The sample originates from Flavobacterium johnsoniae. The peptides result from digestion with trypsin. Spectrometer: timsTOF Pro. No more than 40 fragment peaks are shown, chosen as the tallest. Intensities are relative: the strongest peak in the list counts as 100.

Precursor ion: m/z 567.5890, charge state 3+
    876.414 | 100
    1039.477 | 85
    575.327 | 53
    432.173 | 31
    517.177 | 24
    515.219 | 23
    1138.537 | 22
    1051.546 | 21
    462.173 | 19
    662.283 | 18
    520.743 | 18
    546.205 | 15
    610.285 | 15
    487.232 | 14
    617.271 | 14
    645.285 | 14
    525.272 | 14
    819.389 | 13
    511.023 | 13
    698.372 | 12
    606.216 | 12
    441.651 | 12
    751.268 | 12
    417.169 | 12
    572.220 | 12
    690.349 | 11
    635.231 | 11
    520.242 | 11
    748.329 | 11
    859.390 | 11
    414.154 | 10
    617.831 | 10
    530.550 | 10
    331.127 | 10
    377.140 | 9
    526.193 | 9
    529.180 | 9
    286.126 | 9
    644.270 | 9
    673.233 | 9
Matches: {"TSNEMVYGEDWEIK": "99%"}
PTMs: none | Backbone bonds with an ion: 6 of 13 | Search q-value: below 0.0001 | Neutral mass: 1699.745 Da | Stretches of unproven order: T1-E4, D10-K14
Labelled peaks:
    876.414 | 100 = y7
    1039.477 | 85 = y8
    575.327 | 53 = none
    432.173 | 31 = b4
    517.177 | 24 = none
    515.219 | 23 = none
    1138.537 | 22 = y9
    1051.546 | 21 = none
    462.173 | 19 = none
    662.283 | 18 = b6
    520.743 | 18 = none
    546.205 | 15 = none
    610.285 | 15 = none
    487.232 | 14 = none
    617.271 | 14 = none
    645.285 | 14 = none
    525.272 | 14 = none
    819.389 | 13 = y6
    511.023 | 13 = none
    698.372 | 12 = none
    606.216 | 12 = none
    441.651 | 12 = none
    751.268 | 12 = none
    417.169 | 12 = none
    572.220 | 12 = none
    690.349 | 11 = y5
    635.231 | 11 = none
    520.242 | 11 = y8(2+)
    748.329 | 11 = y12-NH3(2+)
    859.390 | 11 = y7-NH3
    414.154 | 10 = none
    617.831 | 10 = none
    530.550 | 10 = none
    331.127 | 10 = int SNE
    377.140 | 9 = none
    526.193 | 9 = none
    529.180 | 9 = none
    286.126 | 9 = none
    644.270 | 9 = b6-H2O
    673.233 | 9 = none